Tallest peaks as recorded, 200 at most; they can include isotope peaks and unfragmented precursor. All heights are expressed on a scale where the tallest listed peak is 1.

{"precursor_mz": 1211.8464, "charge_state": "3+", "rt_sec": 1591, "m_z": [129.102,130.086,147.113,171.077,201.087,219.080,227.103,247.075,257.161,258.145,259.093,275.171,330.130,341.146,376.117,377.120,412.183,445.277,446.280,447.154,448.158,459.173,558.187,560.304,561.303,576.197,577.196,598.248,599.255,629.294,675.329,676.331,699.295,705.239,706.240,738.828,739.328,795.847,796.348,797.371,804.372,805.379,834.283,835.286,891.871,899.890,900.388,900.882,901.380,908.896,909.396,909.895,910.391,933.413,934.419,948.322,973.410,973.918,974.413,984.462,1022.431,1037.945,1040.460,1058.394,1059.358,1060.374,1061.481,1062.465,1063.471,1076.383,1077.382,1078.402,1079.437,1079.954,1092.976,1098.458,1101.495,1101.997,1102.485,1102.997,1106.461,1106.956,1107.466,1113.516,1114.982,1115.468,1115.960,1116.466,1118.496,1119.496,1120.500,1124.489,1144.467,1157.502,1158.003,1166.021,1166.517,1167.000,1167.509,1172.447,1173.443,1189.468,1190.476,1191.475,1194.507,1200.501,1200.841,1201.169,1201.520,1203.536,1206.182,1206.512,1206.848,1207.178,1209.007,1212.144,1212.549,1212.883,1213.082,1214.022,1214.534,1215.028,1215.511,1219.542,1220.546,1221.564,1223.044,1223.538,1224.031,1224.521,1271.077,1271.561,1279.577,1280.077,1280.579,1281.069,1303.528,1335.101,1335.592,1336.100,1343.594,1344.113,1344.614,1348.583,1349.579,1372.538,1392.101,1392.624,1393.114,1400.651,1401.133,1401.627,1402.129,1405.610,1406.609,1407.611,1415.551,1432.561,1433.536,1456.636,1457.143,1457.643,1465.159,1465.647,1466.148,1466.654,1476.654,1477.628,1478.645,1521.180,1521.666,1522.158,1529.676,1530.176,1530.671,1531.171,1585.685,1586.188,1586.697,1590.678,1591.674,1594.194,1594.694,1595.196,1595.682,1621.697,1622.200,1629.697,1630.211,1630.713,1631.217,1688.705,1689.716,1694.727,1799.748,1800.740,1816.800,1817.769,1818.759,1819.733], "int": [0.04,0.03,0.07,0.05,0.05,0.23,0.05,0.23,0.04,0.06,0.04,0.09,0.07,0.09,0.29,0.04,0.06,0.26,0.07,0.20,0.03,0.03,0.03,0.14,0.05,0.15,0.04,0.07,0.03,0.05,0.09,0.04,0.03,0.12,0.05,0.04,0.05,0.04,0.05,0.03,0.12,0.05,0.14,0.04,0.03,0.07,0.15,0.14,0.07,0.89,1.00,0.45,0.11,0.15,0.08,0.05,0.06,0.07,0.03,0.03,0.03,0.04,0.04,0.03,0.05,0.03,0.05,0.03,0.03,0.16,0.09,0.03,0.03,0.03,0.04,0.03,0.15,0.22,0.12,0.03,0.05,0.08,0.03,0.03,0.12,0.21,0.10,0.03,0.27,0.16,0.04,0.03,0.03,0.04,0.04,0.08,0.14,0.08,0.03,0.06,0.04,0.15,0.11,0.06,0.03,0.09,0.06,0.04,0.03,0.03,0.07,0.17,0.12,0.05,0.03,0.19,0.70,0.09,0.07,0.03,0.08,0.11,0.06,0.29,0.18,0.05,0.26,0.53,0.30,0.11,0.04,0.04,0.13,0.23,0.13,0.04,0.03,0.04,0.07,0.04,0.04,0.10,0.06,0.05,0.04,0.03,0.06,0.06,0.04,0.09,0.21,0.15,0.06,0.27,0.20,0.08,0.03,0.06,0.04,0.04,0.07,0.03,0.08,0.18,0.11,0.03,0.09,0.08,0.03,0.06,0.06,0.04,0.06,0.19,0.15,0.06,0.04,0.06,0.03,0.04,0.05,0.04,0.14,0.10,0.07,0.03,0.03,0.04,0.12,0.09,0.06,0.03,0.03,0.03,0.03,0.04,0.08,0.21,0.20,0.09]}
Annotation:
147.113	y1
275.171	y2
445.277	y4
560.304	y5
675.329	y6
804.372	y7
933.413	y8
1061.481	y9
1118.496	y10
1219.542	y11
1348.583	y12
1405.610	y13
1476.654	y14
738.828	y14^2
1590.678	y15
795.847	y15^2
1816.800	y17
908.896	y17^2
973.410	y18^2
1101.495	y20^2
1166.021	y21^2
1223.044	y22^2
1279.577	y23^2
1343.594	y24^2
1400.651	y25^2
1465.159	y26^2
1529.676	y27^2
1594.194	y28^2
1629.697	y29^2
247.075	b2
376.117	b3
447.154	b4
576.197	b5
705.239	b6
834.283	b7
948.322	b8
1076.383	b9
1189.468	b10
1303.528	b11
1432.561	b12
1688.705	b14
1817.769	b15
1022.431	b17^2
1079.437	b18^2
1114.982	b19^2
129.102	y1-18
130.086	y1-17
257.161	y2-18
258.145	y2-17
1201.520	y11-18
899.890	y17-18^2
1092.976	y20-17^2
1157.502	y21-17^2
1214.022	y22-18^2
1214.534	y22-17^2
1271.077	y23-17^2
1335.101	y24-17^2
1392.101	y25-17^2
1456.636	y26-17^2
1521.180	y27-17^2
1585.685	y28-17^2
558.187	b5-18
1059.358	b9-17
1172.447	b10-17
1799.748	b15-18
1800.740	b15-17
900.388	b15-18^2
1106.461	b19-17^2
219.080	a2
1206.182	parent-17^3
201.087	int EA
227.103	int EP
259.093	int EE
330.130	int EAE
341.146	int PEN
412.183	int PENA
459.173	int EAEE
598.248	int PENAGE
377.120	b3 isotope
446.280	y4 isotope
448.158	b4 isotope
561.303	y5 isotope
577.196	b5 isotope
599.255	int PENAGE isotope
676.331	y6 isotope
706.240	b6 isotope
739.328	y14^2 isotope
796.348	y15^2 isotope
805.379	y7 isotope
835.286	b7 isotope
900.882	b15-18^2 isotope
901.380	b15-18^2 2nd isotope
909.396	y17^2 isotope
909.895	y17^2 2nd isotope
910.391	y17^2 3rd isotope
934.419	y8 isotope
973.918	y18^2 isotope
974.413	y18^2 2nd isotope
1077.382	b9 isotope
1101.997	y20^2 isotope
1106.956	b19-17^2 isotope
1107.466	b19-17^2 2nd isotope
1119.496	y10 isotope
1120.500	y10 2nd isotope
1158.003	y21-17^2 isotope
1166.517	y21^2 isotope
1173.443	b10-17 isotope
1190.476	b10 isotope
1191.475	b10 2nd isotope
1206.512	parent-17^3 isotope
1206.848	parent-17^3 2nd isotope
1207.178	parent-17^3 3rd isotope
1215.028	y22-17^2 isotope
1220.546	y11 isotope
1223.538	y22^2 isotope
1224.031	y22^2 2nd isotope
1280.077	y23^2 isotope
1280.579	y23^2 2nd isotope
1335.592	y24-17^2 isotope
1336.100	y24-17^2 2nd isotope
1349.579	y12 isotope
1406.609	y13 isotope
1407.611	y13 2nd isotope
1457.143	y26-17^2 isotope
1457.643	y26-17^2 2nd isotope
1530.176	y27^2 isotope
1530.671	y27^2 2nd isotope
1531.171	y27^2 3rd isotope
1586.188	y28-17^2 isotope
1586.697	y28-17^2 2nd isotope
1591.674	y15 isotope
1594.694	y28^2 isotope
1595.196	y28^2 2nd isotope
1630.211	y29^2 isotope
1630.713	y29^2 2nd isotope
1631.217	y29^2 3rd isotope
1689.716	b14 isotope
1818.759	b15 isotope
Ranked matches: {"DMEAEEENQINEKQEPENAGETGQEEDDGLQK": "99%"}
Formula: C144H225N41O67S | Theoretical neutral mass: 3632.5180 Da | Share of listed intensity explained: 77% | Bond coverage: 27 of 31 | Observed mass: 3632.517 Da

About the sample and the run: The sample: run type: standard. Peptide fragmentation: HCD. Material: synthetic peptides.